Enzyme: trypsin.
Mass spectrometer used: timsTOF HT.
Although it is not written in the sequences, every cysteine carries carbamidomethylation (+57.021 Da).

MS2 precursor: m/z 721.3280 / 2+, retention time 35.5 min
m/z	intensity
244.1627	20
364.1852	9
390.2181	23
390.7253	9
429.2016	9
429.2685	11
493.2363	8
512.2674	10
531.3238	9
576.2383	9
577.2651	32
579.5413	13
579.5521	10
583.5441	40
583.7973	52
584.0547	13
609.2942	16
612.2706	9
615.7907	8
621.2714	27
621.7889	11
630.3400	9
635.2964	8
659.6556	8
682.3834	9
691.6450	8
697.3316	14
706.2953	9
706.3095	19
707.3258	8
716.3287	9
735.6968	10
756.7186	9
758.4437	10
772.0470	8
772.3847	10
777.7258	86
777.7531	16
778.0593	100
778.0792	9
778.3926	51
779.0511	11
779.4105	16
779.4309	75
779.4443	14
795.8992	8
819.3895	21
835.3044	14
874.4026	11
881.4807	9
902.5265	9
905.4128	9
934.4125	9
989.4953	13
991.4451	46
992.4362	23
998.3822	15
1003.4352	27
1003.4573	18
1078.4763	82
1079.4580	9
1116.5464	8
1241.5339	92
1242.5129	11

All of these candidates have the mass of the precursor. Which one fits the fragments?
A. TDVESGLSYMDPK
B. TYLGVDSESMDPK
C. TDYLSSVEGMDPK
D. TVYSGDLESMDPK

Answer: D, TVYSGDLESMDPK.

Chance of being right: 99%
Matched peaks: 244.1627 -> y2; 364.1852 -> b3; 577.2651 -> y5; 612.2706 -> y11-H2O²⁺; 621.2714 -> y11²⁺; 706.3095 -> y6; 819.3895 -> y7; 934.4125 -> y8; 991.4451 -> y9; 1078.4763 -> y10; 1241.5339 -> y11